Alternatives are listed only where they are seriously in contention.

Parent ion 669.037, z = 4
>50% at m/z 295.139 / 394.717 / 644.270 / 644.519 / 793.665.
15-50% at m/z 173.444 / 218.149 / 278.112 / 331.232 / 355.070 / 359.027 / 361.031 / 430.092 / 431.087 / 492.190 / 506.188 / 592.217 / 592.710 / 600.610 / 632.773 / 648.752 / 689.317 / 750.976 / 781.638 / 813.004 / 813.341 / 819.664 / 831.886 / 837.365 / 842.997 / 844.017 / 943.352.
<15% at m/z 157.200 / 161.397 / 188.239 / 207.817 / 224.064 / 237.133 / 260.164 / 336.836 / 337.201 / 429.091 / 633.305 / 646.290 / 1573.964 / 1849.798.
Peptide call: VHK[Carboxymethyl]EC[Carboxymethyl]C[Carboxymethyl]HGDLLEC[Carboxymethyl]ADDRADLAK
Probability correct: 25%
Fragment assignments:
y2 218.149
b2 237.133
y3 331.232
y6++ 337.201
y7++ 394.717
b7++ 506.188
b9++ 592.217
y16+++ 600.610
y11++ 632.773
y21++++ 644.270
y21++++ isotope 644.519
b10++ 648.752
y12++ 689.317
y19+++ 750.976
b19+++ 781.638
y20+++ 813.004
y20+++ isotope 813.341
y15++ 831.886
b21+++ 842.997
b15++ 943.352

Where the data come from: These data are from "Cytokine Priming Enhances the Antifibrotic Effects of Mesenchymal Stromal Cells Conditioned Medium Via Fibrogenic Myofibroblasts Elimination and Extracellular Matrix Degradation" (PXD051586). This one is from Homo sapiens. Proteins were digested with trypsin. Mass spectrometer: Orbitrap Fusion.